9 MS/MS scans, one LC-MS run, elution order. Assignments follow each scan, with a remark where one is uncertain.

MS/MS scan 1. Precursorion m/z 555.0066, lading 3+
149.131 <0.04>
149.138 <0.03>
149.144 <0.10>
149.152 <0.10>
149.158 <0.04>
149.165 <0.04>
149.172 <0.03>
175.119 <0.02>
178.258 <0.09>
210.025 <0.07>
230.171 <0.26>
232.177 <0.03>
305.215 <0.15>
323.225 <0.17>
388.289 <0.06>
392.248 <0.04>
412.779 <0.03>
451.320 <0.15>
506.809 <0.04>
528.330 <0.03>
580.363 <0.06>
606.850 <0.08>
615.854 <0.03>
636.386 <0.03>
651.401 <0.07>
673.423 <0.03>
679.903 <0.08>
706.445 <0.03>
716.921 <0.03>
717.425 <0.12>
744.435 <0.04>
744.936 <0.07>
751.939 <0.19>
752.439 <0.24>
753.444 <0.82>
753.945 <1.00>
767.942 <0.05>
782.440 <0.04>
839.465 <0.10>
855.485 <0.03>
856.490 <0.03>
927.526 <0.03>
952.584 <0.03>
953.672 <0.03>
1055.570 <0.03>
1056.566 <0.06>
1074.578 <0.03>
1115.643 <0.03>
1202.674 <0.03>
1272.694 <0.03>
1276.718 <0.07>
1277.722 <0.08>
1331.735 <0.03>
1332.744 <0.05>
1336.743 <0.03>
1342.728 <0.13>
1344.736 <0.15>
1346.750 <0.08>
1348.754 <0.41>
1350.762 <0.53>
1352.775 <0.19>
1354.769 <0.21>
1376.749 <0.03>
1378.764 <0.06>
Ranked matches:
#1 [TMTpro]-SK[TMTpro]GMAEK[TMTpro] (strong)
Mods: a TMTpro tag on the N-terminus, a TMTpro tag on K2 and a TMTpro tag on K7
Cleavages seen: 6 of 6
Organism: Mus musculus
Precursor neutral mass: 1661.998 Da
Residues the ladder does not order: none
Annotation: y1 (451.320), y2 (580.363), y3 (651.401), y4 (782.440), y5 (839.465), y6++ (636.386), b1 (392.248), b2++ (412.779), b4++ (506.809), b6++ (606.850), tag ion (305.215)

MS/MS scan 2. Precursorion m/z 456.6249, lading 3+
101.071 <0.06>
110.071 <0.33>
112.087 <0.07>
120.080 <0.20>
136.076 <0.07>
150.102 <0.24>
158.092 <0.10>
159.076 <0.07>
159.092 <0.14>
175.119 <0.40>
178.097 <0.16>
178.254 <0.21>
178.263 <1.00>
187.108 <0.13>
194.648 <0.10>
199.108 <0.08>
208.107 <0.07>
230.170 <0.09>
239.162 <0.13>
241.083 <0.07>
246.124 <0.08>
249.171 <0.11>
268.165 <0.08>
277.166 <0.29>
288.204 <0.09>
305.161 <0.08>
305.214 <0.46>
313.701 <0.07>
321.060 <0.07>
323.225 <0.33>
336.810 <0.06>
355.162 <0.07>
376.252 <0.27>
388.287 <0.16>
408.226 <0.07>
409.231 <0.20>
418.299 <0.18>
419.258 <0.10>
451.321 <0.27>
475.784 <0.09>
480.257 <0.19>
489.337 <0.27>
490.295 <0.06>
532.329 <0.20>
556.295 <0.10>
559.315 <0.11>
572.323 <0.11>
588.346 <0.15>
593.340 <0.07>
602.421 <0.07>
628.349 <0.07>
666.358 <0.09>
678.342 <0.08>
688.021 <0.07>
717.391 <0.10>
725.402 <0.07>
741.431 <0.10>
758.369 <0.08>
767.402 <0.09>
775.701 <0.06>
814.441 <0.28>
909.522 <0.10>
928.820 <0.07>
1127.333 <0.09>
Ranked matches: no peptide assigned
Precursor neutral mass: 1366.853 Da

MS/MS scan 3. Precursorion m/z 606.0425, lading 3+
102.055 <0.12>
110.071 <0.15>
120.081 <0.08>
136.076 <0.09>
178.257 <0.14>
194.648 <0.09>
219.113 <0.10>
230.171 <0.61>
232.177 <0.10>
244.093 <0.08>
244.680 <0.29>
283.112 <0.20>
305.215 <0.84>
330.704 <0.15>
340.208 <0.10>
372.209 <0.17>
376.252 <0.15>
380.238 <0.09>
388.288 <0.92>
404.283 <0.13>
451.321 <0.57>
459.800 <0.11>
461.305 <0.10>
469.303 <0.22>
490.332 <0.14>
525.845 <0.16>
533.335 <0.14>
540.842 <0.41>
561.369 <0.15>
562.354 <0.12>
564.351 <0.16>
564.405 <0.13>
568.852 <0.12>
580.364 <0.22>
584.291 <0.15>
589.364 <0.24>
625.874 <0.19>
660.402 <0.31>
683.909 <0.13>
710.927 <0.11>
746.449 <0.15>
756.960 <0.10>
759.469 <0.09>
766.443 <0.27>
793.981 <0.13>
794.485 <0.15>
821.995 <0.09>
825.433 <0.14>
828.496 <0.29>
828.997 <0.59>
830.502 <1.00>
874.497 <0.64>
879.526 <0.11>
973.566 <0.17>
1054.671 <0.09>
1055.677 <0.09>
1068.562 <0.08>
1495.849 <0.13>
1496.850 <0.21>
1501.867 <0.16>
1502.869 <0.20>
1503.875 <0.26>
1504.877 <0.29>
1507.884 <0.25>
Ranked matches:
#1 [TMTpro]-AK[TMTpro]ELWEK[TMTpro] (strong)
Mods: a TMTpro tag on the N-terminus, a TMTpro tag on K2 and a TMTpro tag on K7
Cleavages seen: 5 of 6
Organism: Mus musculus
Precursor neutral mass: 1815.106 Da
Residues the ladder does not order: K2-E3
Annotation: y1 (451.321), y2 (580.364), y3 (766.443), y4 (879.526), b1 (376.252), b3++ (469.303), b4++ (525.845), y2-H2O (562.354), imm(E) (102.055), tag ion (305.215)

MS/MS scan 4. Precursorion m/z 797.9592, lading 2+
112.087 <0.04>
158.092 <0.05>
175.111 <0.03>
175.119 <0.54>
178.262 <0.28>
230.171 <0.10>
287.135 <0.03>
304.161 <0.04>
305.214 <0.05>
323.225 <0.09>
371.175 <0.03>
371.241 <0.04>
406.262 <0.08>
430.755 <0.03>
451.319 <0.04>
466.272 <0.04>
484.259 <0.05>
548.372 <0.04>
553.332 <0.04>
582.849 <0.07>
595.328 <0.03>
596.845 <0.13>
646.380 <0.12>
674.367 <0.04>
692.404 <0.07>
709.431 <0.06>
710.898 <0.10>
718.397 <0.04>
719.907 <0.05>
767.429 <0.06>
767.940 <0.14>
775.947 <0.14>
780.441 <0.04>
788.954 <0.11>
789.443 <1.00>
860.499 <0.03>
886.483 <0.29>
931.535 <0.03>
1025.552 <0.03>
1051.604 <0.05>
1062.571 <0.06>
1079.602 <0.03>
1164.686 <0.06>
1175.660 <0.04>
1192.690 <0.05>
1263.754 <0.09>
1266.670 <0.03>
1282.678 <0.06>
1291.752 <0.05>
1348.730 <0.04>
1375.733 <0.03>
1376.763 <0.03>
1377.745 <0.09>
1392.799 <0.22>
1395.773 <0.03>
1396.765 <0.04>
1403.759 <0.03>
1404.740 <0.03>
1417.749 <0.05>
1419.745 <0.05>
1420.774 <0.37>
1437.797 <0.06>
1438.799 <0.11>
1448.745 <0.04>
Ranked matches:
#1 [TMTpro]-TFRPAAMLVER (very strong)
Mods: a TMTpro tag on the N-terminus
Cleavages seen: 8 of 10
Organism: Mus musculus
Precursor neutral mass: 1593.904 Da
Residues the ladder does not order: P4-A5, A6-M7
Annotation: y1 (175.119), y2 (304.161), y6 (718.397), y8 (886.483), y10++ (595.328), b1 (406.262), b2 (553.332), b3 (709.431), b7 (1079.602), b8 (1192.690), b8++ (596.845), b9 (1291.752), b9++ (646.380), b10++ (710.898), y1-NH3 (158.092), y2-NH3 (287.135), y9-NH3 (1025.552), b3-NH3 (692.404), b5-NH3 (860.499), b5-NH3++ (430.755), b6-NH3 (931.535), b6-NH3++ (466.272), b7-NH3 (1062.571), b8-NH3 (1175.660), b10-NH3 (1403.759), a7 (1051.604), a8 (1164.686), a9 (1263.754), precursor-H2O++ (788.954), PAAM internal (371.175), PAAML internal (484.259), imm(R-NH3) (112.087), tag ion (305.214)

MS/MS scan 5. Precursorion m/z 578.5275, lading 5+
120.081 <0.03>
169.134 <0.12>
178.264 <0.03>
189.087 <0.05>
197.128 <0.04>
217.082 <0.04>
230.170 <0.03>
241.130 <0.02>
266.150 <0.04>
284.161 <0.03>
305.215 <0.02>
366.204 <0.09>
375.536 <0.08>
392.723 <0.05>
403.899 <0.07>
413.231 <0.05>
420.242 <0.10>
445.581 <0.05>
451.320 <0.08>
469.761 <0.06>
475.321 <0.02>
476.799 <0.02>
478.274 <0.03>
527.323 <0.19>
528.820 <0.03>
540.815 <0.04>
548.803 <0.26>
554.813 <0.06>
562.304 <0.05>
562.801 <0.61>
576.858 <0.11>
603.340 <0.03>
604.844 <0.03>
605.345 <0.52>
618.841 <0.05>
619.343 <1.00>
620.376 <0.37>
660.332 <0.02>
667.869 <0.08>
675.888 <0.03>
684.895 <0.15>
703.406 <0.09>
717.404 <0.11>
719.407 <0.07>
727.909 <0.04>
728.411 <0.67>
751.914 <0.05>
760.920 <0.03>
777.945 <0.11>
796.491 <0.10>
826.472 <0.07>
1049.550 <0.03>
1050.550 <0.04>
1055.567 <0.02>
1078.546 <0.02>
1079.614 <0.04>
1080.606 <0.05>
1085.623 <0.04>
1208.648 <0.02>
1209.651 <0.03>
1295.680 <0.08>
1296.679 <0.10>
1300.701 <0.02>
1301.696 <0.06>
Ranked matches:
#1 [TMTpro]-DAHRPGWLPVSESVTRPTFK[TMTpro] (very strong)
Mods: a TMTpro tag on the N-terminus and a TMTpro tag on K20
Cleavages seen: 14 of 19
Organism: Mus musculus
Precursor neutral mass: 2887.601 Da
Residues the ladder does not order: A2-R4, P5-G6, P17-F19
Annotation: y1 (451.320), y4 (796.491), y5++ (476.799), y6++ (527.323), y7++ (576.858), y8++ (620.376), y9++ (684.895), y10++ (728.411), y11++ (777.945), y12++ (826.472), b1 (420.242), b4++ (392.723), b6++ (469.761), b7++ (562.801), b7+++ (375.536), b8++ (619.343), b8+++ (413.231), b9++ (667.869), b9+++ (445.581), b10++ (717.404), b11++ (760.920), y9-H2O++ (675.888), y10-H2O++ (719.407), b11-H2O++ (751.914), PV-CO internal (169.134), SE-CO internal (189.087), PV internal (197.128), SE internal (217.082), PVS-H2O internal (266.150), PVS internal (284.161), imm(F) (120.081), tag ion (305.215)

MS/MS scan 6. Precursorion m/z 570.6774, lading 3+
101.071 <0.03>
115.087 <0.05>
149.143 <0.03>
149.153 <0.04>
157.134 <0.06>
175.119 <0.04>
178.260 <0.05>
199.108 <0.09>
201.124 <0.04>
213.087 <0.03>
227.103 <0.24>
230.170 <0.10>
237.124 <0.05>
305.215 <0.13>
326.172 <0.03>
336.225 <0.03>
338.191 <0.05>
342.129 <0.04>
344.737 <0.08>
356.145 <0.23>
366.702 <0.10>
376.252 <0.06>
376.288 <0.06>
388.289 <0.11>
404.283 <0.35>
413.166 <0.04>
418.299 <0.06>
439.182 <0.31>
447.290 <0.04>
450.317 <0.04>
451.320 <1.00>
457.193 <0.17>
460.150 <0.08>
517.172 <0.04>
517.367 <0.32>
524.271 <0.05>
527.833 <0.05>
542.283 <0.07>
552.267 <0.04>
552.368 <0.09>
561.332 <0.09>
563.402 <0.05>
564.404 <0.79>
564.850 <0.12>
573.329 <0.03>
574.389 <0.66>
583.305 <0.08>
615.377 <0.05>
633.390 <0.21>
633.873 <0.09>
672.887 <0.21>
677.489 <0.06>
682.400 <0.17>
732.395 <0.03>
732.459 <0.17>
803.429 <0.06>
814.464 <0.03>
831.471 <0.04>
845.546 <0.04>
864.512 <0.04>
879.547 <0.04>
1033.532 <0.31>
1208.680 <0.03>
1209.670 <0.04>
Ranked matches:
#1 [TMTpro]-VLGPC[Carbamidomethyl]SDILK[TMTpro] (very strong)
Mods: a TMTpro tag on the N-terminus, carbamidomethylation on C5 and a TMTpro tag on K10
Cleavages seen: 7 of 9
Organism: Mus musculus
Precursor neutral mass: 1709.010 Da
Residues the ladder does not order: P4-C5, S6-D7
Annotation: y1 (451.320), y2 (564.404), y3 (677.489), y5 (879.547), b1 (404.283), b2 (517.367), b3 (574.389), b5 (831.471), b7 (1033.532), a1 (376.288), PC[Carbamidomethyl]SD internal (460.150), tag ion (305.215)
Likely also present: [TMTpro]-ISQVLGNEIK[TMTpro], 3+, precursor 570.35. Ions: b3 (633.390), b4 (732.459), b5 (845.546), y5 (864.512)

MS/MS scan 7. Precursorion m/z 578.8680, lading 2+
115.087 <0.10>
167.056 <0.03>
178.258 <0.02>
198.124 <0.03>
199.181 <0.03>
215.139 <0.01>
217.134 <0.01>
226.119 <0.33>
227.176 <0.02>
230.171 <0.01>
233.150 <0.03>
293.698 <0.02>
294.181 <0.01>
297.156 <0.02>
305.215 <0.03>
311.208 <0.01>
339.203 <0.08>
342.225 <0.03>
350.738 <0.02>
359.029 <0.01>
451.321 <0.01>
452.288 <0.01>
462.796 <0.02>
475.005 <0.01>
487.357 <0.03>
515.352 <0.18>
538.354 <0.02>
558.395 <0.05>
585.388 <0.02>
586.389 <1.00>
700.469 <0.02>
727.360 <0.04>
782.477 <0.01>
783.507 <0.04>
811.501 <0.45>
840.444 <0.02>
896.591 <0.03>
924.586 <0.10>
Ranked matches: no reliable match
Precursor neutral mass: 1155.721 Da

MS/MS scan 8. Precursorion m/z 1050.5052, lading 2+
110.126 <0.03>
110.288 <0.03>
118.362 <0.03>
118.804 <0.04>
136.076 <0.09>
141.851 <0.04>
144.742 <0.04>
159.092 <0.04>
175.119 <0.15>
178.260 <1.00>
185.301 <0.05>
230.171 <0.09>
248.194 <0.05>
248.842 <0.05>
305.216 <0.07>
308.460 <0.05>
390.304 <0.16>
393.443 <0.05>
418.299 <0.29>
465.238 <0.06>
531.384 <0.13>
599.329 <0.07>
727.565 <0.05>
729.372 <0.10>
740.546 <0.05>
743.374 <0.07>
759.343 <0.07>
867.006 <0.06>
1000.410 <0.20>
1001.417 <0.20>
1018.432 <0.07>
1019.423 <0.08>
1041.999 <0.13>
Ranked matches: unidentified
Precursor neutral mass: 2098.996 Da

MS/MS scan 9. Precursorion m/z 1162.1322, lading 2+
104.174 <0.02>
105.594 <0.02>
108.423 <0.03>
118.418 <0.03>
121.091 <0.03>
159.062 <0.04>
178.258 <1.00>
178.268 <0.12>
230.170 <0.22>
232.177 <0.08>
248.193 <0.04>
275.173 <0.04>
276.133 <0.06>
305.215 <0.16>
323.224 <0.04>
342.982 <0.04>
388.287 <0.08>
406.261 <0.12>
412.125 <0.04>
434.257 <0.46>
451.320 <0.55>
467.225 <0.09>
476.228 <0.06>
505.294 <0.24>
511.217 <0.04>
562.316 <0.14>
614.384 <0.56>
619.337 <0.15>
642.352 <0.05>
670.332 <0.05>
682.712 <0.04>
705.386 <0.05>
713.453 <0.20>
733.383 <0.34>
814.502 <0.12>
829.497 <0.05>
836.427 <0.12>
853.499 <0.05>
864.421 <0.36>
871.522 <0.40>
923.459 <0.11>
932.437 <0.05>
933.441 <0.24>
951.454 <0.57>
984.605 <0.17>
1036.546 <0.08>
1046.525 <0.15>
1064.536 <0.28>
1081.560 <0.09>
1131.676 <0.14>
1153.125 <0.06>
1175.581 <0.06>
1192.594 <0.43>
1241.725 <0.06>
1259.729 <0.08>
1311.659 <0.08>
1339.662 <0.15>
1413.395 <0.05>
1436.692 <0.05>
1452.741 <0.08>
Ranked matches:
#1 [TMTpro]-EAGGNMSIQFLGTVYK[TMTpro] (very strong)
Mods: a TMTpro tag on the N-terminus and a TMTpro tag on K16
Cleavages seen: 15 of 15
Organism: Mus musculus
Precursor neutral mass: 2322.250 Da
Residues the ladder does not order: none
Annotation: y1 (451.320), y2 (614.384), y3 (713.453), y4 (814.502), y5 (871.522), y6 (984.605), y7 (1131.676), y8 (1259.729), b1 (434.257), b2 (505.294), b3 (562.316), b4 (619.337), b5 (733.383), b6 (864.421), b7 (951.454), b8 (1064.536), b9 (1192.594), b10 (1339.662), b11 (1452.741), y8-H2O (1241.725), b7-H2O (933.441), b8-H2O (1046.525), a1 (406.261), a5 (705.386), a6 (836.427), a7 (923.459), a8 (1036.546), precursor-H2O++ (1153.125), QF internal (276.133), tag ion (305.215)

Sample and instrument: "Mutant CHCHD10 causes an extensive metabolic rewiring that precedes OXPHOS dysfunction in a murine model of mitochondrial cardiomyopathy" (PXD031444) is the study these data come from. Species: Mus musculus. Sample details: material: heart. Proteins were digested with trypsin. The instrument was Orbitrap Fusion Lumos, and the fragmentation method was HCD.